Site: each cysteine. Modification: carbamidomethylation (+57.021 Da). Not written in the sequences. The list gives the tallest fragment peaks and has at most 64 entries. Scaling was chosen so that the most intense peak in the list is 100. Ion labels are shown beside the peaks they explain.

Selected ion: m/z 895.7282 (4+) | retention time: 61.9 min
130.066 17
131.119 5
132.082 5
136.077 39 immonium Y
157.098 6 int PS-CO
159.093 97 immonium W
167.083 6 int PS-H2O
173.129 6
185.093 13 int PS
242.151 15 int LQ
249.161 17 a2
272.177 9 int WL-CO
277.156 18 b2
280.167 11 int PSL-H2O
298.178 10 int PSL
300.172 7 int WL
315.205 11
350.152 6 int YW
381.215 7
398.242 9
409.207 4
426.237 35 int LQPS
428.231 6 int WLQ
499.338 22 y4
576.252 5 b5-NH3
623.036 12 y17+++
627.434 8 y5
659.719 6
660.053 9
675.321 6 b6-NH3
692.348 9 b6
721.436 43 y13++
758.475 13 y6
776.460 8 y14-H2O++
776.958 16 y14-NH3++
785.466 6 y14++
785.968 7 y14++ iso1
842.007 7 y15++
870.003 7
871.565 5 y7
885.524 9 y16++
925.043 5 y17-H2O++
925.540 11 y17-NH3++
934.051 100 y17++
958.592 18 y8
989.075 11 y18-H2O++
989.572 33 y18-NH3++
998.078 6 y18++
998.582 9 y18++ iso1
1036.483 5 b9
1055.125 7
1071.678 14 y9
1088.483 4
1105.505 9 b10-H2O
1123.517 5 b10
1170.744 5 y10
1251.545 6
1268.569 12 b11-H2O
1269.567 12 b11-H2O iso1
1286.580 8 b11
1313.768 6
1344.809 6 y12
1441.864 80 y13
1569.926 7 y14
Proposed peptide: IYMANVENTSYWLQPSLQPSSVISIMKPVRK (confidence 0.90)
Explained intensity: 88%
Cleavages seen: 19 of 30
Residues the ladder does not order: I1-Y2, M3-V6, E7-T9, W12-L13, P28-K31

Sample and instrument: Protein digestion was performed with trypsin. Instrument: Orbitrap Exploris 480, HCD.